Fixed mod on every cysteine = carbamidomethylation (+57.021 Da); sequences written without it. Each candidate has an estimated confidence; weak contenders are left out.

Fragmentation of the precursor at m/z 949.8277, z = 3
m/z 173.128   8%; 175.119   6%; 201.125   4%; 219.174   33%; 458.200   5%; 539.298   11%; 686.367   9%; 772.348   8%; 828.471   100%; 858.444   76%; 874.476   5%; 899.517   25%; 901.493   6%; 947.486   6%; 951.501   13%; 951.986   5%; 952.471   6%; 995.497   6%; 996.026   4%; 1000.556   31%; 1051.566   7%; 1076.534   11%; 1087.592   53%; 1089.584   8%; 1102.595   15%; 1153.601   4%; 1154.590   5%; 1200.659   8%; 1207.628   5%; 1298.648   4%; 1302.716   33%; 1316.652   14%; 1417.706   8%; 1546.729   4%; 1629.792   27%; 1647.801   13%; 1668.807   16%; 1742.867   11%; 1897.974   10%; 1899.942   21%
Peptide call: RPLGN[+0.9840]FTAPPTYTETLSTAPLASWVR (prob. 0.95)
Modifications: deamidation on N5
Calculated monoisotopic mass: 2846.4603 Da
Mass error: +0.3 ppm
Explained intensity: 65%
Cleavages seen: 13 of 25
Source protein: Synaptopodin (SYNPO, Q8N3V7)
Protein's organism: Homo sapiens
Residues whose order the peaks leave open: R1-N5, T7-A8, P9-T11, P20-V25
Labelled peaks:
m/z 173.128   8% [int. LS-CO]; 175.119   6% [y1]; 201.125   4% [int. LS]; 219.174   33% [none]; 458.200   5% [none]; 539.298   11% [b5]; 686.367   9% [b6]; 772.348   8% [none]; 828.471   100% [y7]; 858.444   76% [b8]; 874.476   5% [none]; 899.517   25% [y8]; 901.493   6% [none]; 947.486   6% [none]; 951.501   13% [none]; 951.986   5% [none]; 952.471   6% [none]; 995.497   6% [none]; 996.026   4% [none]; 1000.556   31% [y9]; 1051.566   7% [none]; 1076.534   11% [none]; 1087.592   53% [y10]; 1089.584   8% [none]; 1102.595   15% [none]; 1153.601   4% [b11]; 1154.590   5% [none]; 1200.659   8% [y11]; 1207.628   5% [none]; 1298.648   4% [b12-H2O]; 1302.716   33% [none]; 1316.652   14% [b12]; 1417.706   8% [b13]; 1546.729   4% [b14]; 1629.792   27% [b15-H2O]; 1647.801   13% [b15]; 1668.807   16% [none]; 1742.867   11% [b16-H2O]; 1897.974   10% [none]; 1899.942   21% [none]

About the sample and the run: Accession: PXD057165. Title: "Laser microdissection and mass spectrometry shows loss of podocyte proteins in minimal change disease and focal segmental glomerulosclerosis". Derived from Homo sapiens. Sample details: material: kidney glomeruli (laser-microdissected, FFPE biopsy); clinical group: primary focal segmental glomerulosclerosis. Cleavage enzyme: trypsin. MS used: Q Exactive.